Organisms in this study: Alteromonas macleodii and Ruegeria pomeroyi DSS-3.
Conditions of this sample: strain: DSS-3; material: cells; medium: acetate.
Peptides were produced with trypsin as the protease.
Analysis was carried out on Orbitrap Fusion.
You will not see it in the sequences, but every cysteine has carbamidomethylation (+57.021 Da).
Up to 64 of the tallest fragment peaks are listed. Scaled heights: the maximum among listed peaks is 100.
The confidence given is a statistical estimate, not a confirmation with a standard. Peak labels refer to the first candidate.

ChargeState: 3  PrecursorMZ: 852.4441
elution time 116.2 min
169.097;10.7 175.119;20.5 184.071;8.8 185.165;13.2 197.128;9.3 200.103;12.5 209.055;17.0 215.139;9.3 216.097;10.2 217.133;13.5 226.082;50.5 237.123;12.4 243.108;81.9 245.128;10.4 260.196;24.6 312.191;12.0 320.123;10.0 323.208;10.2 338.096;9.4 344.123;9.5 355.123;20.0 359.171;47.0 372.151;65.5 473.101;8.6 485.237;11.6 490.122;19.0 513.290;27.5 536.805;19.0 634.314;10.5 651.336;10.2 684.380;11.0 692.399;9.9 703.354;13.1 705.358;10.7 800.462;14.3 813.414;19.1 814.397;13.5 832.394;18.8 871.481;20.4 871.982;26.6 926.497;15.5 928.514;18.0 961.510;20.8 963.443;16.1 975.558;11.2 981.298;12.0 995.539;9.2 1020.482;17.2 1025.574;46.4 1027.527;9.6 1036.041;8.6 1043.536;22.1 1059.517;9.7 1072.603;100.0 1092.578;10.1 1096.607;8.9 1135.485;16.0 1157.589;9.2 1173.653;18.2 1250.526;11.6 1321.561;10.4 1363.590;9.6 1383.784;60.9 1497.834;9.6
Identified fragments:
260.20: y2
651.34: y5
975.56: y8
1072.60: y9
536.81: y9 2+
1173.65: y10
1383.78: y12
692.40: y12 2+
1497.83: y13
871.48: y15 2+
928.51: y16 2+
1036.04: y18 2+
1092.58: y19 2+
243.11: b2
372.15: b3
485.24: b4
634.31: y5-NH3
1027.53: y18-NH3 2+
226.08: b2-NH3
355.12: b3-NH3
197.13: int LT-H2O
215.14: int LT
216.10: int TN
217.13: int PF-CO
245.13: int PF
312.19: int PLT
323.21: int PPK
359.17: int NPF
871.98: y15 2+ M+1
Sequence: NQELTNNPFNPLTPPKVFDEIK (99%)
Formula: C116H179N29O36
Bonds covered: 12 of 21
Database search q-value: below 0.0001
Protein: DNA-directed RNA polymerase subunit beta' (rpoC, Q5LMQ6)
Protein positions: 2-23
Species: Ruegeria pomeroyi
Measured neutral mass: 2554.310 Da
Order taken from the database: N1-Q2, T5-N6, P8-F9, P11-L12, P15-V17, F18-E20, I21-K22